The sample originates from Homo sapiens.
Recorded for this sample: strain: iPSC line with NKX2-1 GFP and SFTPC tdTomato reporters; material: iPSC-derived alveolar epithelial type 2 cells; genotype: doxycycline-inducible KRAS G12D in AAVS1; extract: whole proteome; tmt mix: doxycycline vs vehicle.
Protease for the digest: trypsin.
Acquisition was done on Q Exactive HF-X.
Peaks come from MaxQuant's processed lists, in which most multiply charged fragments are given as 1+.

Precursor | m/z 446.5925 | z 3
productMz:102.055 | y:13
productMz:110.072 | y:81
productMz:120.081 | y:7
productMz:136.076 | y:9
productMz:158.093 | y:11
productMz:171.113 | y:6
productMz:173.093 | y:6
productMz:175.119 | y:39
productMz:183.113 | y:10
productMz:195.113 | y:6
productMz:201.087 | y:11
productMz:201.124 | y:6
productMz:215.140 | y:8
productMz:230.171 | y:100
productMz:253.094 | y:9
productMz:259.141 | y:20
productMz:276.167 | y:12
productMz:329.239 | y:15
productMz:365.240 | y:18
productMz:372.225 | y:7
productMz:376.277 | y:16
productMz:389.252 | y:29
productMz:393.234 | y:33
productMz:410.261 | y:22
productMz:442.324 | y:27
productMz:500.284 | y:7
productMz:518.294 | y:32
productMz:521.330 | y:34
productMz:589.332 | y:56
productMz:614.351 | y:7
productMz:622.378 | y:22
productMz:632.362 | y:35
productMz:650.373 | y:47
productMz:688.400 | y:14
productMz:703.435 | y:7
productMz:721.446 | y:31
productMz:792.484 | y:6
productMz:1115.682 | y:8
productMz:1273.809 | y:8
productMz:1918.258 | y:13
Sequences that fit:
#1 YK(+229.16)EVAELTR | 0.99
Mods: a TMT 6/10/11-plex tag on K2
Chemical formula: C57[13C]4H101N14[15N]O18
Calculated mass: 1336.7554 Da
Intensity explained: 61%
Cleavages seen: 7 of 8
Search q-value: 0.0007
Protein's organism: Homo sapiens
Measured neutral mass: 1336.756 Da
Residues whose order the peaks leave open: Y1-K2
Marked peaks: y_1 +R 175.119, y_2 +T 276.167, y_3 +L 389.252, y_4 +E 518.294, y_5 +A 589.332, y_6 +V 688.400, b_2 +YK(+229.16) 521.330, b_3 +E 650.373, y_1-17 158.093, y_2-17 259.141, y_3-17 372.225, y_4-18 500.284, b_3-18 632.362, a_3 622.378, internal VA 171.113, internal AE-28 173.093, internal AE 201.087, internal LT 215.140, imm. E 102.055, imm. Y 136.076, intact tag 230.171